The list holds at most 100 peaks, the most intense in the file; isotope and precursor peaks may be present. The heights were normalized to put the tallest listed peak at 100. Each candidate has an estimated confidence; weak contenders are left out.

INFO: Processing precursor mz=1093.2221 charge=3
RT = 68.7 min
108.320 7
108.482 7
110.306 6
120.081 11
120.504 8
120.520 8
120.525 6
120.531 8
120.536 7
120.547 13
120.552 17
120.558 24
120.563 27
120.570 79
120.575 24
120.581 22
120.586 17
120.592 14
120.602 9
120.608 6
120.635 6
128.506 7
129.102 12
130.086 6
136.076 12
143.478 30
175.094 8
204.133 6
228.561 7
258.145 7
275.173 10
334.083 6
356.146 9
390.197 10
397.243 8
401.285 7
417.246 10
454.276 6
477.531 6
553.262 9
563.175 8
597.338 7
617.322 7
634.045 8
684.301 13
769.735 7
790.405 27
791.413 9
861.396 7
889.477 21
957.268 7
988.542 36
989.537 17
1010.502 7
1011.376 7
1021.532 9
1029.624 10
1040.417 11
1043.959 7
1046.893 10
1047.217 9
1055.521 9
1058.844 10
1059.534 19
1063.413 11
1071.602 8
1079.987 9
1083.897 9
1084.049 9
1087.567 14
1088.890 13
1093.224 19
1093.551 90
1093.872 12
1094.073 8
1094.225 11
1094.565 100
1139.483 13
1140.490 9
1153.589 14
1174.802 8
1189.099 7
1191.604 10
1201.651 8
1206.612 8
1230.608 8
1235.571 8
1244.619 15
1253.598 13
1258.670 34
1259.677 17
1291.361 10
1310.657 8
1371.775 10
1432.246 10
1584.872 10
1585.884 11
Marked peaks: immonium F at 120.081; int PGC[Trioxidation]EQ at 563.175; y7 at 790.405; y7 13C at 791.413; y8 at 889.477; y9 at 988.542; y9 13C at 989.537; b20²⁺ at 1010.502; b9 at 1040.417; prec³⁺ at 1093.224; b10 at 1139.483; b10 13C at 1140.490; y11 at 1201.651; b25²⁺ at 1244.619; y12 at 1258.670; y12 13C at 1259.677; y13 at 1371.775; y16 at 1584.872; y16 13C at 1585.884
Candidate sequences:
1. MKPGC[Trioxidation]EQFAVAADIALGGVLGNVVVSTQDIAR (prob. 0.35)
Observed mass: 3276.644 Da

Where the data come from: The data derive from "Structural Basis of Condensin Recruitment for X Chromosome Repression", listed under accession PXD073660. Taxonomy: Caenorhabditis elegans. Conditions of this sample: treatment: BS3 cross-linking; dose: 0.5 mM BS3; extract: in-gel trypsin digest of cross-linked bands. The proteins were cleaved with trypsin. The mass spectrometer was Orbitrap Ascend.